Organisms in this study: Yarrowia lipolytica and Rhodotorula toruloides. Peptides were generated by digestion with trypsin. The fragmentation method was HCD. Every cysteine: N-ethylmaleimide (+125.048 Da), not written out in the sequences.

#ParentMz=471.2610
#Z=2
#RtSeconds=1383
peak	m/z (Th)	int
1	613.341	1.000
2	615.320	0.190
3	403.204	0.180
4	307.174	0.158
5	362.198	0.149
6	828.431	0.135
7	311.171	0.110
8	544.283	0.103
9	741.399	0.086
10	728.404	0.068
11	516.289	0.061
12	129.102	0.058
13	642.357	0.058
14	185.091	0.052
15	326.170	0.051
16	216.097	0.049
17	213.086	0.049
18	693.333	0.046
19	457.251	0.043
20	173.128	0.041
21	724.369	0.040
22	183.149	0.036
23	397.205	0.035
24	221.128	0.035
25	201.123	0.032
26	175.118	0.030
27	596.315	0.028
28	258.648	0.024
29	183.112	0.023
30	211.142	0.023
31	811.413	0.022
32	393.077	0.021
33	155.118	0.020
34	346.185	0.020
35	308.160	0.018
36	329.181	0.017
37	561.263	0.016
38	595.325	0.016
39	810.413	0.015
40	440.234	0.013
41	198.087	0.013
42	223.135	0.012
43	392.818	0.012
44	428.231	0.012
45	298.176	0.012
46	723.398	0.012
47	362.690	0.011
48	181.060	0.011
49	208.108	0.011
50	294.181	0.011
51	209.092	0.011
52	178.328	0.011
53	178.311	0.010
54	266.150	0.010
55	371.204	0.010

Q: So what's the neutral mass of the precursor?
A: That works out to 940.507 Da: (m/z − 1.00728) × 2.

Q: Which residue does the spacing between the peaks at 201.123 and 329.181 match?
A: Delta = 128.058; match: glutamine (Q) (residue mass 128.059).

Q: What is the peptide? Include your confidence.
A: ISQPIGGNR
Confidence: 99%

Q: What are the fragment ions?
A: 175.118 y1, 346.185 y3, 403.204 y4, 516.289 y5, 258.648 y5++, 613.341 y6, 307.174 y6++, 741.399 y7, 371.204 y7++, 828.431 y8, 201.123 b2, 329.181 b3, 596.315 y6-NH3, 724.369 y7-NH3, 362.690 y7-NH3++, 810.413 y8-H2O, 183.112 b2-H2O, 311.171 b3-H2O, 173.128 a2, 183.149 PI-CO internal, 198.087 SQ-H2O internal, 211.142 PI internal, 216.097 SQ internal
Probable second peptide in the scan: DPIASPNAR (2+, m/z 470.75): 213.086 b2, 326.170 b3, 397.205 b4, 457.251 y4, 544.283 y5, 615.320 y6, 728.404 y7